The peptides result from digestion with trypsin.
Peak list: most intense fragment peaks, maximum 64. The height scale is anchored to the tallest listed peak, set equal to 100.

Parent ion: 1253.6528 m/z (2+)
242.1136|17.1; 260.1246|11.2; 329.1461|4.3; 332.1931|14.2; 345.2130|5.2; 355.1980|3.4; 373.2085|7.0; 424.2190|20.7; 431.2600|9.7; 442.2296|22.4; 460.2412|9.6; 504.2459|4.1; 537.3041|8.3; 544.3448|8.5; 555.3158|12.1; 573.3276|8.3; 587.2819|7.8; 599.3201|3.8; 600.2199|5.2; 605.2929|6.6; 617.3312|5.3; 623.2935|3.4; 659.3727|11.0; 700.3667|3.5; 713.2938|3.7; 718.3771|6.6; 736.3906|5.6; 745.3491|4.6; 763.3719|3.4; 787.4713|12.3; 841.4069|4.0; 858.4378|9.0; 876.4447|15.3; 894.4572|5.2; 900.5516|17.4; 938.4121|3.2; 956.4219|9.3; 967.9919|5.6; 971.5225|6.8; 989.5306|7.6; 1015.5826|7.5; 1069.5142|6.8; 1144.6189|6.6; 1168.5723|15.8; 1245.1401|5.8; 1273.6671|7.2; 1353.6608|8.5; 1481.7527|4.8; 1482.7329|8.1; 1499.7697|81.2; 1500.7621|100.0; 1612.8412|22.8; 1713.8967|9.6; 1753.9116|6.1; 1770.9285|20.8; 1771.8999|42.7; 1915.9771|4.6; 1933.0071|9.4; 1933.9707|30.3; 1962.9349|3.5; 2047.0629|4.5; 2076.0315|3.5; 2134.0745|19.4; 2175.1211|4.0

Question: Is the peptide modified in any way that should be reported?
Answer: No modifications to list.

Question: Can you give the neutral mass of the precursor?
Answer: It comes to 2505.291 Da, via (m/z − 1.00728) × 2.

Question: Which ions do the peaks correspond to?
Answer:
242.1136 → b3-H2O+
260.1246 → b3+
332.1931 → y3+
345.2130 → a4+
355.1980 → b4-H2O+
373.2085 → b4+
431.2600 → y4+
442.2296 → b5-H2O+
460.2412 → b5+
544.3448 → y5+
555.3158 → b6-H2O+
573.3276 → b6+
659.3727 → y6+
718.3771 → b7-H2O+
736.3906 → b7+
787.4713 → y7+
876.4447 → b9-H2O+
894.4572 → b9+
900.5516 → y8+
989.5306 → b10-H2O+
1015.5826 → y9+
1144.6189 → y10+
1245.1401 → prec-NH3++
1273.6671 → y11+
1481.7527 → y13-H2O+
1482.7329 → y13-NH3+
1499.7697 → y13+
1500.7621 → y13+ 13C
1612.8412 → y14+
1713.8967 → y15+
1753.9116 → y16-NH3+
1770.9285 → y16+
1915.9771 → y17-H2O+
1933.9707 → y17+
1962.9349 → b18+
2047.0629 → y18+
2076.0315 → b19+
2134.0745 → y19+
2175.1211 → b20+

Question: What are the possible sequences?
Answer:
1) STAISLYGTLPEEEDIKDIVGQK [firm]

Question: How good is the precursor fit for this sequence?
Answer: Since the calculated m/z is 1253.6498, the error works out to +2.4 ppm.

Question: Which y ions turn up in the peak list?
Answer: y3, y4, y5, y6, y7, y8, y9, y10, y11, y13, y14, y15, y16, y17, y18 and y19.

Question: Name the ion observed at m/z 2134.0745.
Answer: At m/z 2134.0745 the ion is y19+, which denotes the last 19 residues (SLYGTLPEEEDIKDIVGQK), charge 1+.